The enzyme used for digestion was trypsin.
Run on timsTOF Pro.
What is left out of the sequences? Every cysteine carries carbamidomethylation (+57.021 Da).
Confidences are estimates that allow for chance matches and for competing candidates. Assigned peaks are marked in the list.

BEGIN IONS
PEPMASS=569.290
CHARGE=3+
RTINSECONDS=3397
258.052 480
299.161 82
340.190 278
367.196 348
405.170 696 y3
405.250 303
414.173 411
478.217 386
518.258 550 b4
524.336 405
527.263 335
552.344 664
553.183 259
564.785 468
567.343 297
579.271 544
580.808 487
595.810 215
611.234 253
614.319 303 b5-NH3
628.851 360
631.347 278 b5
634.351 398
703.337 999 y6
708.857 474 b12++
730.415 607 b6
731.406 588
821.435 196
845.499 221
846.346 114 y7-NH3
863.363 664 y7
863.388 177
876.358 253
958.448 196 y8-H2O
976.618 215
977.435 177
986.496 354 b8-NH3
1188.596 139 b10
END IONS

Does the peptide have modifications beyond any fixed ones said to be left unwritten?
No, none to report.

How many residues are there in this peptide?
A total of 14 residues.

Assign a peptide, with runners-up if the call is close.
YKPEIVLCNAIDDR - confident, 99%

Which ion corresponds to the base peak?
m/z 703.337 is assigned as y6, that is, the last 6 residues (NAIDDR), charge 1+.